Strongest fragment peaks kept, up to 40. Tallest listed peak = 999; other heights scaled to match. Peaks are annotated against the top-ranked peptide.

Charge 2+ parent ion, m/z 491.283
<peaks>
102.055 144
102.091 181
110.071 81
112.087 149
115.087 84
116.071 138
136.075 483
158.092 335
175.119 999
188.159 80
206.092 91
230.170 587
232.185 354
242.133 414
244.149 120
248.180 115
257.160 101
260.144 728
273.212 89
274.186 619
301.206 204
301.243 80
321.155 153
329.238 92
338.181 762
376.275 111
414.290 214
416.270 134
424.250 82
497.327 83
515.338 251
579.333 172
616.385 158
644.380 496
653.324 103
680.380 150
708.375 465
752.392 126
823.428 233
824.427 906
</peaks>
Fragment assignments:
175.119,y1
274.186,y2
515.338,y4
644.380,y5
338.181,b3
708.375,b6
158.092,y1-NH3
257.160,y2-NH3
680.380,a6
102.055,immonium E
110.071,immonium H
112.087,immonium R-NH3
Proposed peptide: TVHEQLVR
Confidence: 85%
Not ruled out: something else (confidence 15%)
PTMs: none
Explained intensity: 42%
Cleavages seen: 4 of 7
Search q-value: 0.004
Protein: Cytoplasmic dynein 2 heavy chain 1 (NEMVEDRAFT_v1g244113, A7SBE7)
Taxon: Nematostella vectensis
Order not shown by the fragments: T1-H3, Q5-L6

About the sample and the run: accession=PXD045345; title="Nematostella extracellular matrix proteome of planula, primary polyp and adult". The origin of the sample is Nematostella vectensis. Conditions of this sample: material: decellularized mesoglea (extracellular matrix). Protease: trypsin. The instrument was Q Exactive.